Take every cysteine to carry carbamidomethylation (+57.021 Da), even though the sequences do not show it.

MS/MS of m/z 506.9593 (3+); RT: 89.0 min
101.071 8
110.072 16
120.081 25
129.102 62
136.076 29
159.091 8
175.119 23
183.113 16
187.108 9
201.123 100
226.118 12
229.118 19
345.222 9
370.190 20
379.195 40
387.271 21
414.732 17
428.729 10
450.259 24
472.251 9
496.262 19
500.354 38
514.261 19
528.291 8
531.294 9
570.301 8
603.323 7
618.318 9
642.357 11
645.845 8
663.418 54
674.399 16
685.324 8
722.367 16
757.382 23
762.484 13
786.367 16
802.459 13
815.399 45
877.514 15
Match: RDLEKDVYLVIR (0.99)
Modified residues: none | Calculated monoisotopic mass: 1517.8566 Da | Matched intensity: 38% | Bond coverage: 7 of 11 | Protein's organism: Mus musculus | Observed mass: 1517.856 Da | Order taken from the database: R1-E4, V10-I11
Fragment annotation:
136.076: imm Y
175.119: y1
370.190: b6-H2O(2+)
379.195: b6(2+)
387.271: y3
428.729: b7(2+)
500.354: y4
514.261: b4
642.357: b5
663.418: y5
757.382: b6
762.484: y6
877.514: y7

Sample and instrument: The sample analysed here came from Mus musculus. Recorded for this sample: genotype: wild type; material: intestine; extract: integral membrane fraction (carbonate-extracted); time: adult. Protease: trypsin.